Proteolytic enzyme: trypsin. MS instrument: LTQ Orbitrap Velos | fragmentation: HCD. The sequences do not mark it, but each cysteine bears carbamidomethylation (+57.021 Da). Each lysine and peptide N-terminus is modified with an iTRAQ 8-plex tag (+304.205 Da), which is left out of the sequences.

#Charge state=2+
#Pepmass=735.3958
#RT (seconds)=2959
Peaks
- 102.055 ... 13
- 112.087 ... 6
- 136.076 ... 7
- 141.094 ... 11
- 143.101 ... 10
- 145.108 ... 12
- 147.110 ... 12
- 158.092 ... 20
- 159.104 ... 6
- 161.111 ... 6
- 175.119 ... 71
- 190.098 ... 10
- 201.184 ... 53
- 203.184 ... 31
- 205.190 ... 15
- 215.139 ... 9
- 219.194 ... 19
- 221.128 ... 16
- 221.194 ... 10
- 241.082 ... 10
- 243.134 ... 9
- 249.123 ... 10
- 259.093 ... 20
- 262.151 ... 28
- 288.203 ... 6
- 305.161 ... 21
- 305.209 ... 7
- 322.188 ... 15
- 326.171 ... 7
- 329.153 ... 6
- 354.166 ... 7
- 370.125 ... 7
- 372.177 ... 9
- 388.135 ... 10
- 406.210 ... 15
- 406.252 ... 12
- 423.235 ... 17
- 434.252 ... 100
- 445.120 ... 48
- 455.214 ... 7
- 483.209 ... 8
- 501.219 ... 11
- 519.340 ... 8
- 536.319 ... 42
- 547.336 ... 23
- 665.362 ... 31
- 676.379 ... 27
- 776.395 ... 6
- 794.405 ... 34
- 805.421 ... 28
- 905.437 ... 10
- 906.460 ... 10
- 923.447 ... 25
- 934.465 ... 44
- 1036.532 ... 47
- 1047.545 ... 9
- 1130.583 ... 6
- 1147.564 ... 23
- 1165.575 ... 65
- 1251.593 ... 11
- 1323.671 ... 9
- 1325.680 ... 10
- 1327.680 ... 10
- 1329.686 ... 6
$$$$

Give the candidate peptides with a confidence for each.
ELEEEITFR
Probability: 90%

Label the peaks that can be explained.
102.055: E immonium, 112.087: R-NH3 immonium, 158.092: y1-NH3, 175.119: y1, 215.139: int(IT), 221.128: int(TF-CO), 241.082: int(EE-H2O), 243.134: int(LE), 249.123: int(TF), 259.093: int(EE), 305.161: y2-NH3, 305.209: cleaved tag, 322.188: y2, 354.166: int(LEE-H2O), 370.125: int(EEE-H2O), 372.177: int(LEE), 388.135: int(EEE), 406.210: y3-NH3, 423.235: y3, 434.252: b1, 501.219: int(LEEE), 519.340: a2, 536.319: y4, 547.336: b2, 665.362: y5, 676.379: b3, 776.395: y6-H2O, 794.405: y6, 805.421: b4, 905.437: y7-H2O, 906.460: a5, 923.447: y7, 934.465: b5, 1036.532: y8, 1047.545: b6, 1130.583: b7-H2O

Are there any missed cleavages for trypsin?
The peptide contains none.

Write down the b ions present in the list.
b1, b2, b3, b4, b5 and b6.

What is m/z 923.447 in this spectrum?
That's y7 at m/z 923.447, in other words the last 7 residues (EEEITFR), charge 1+.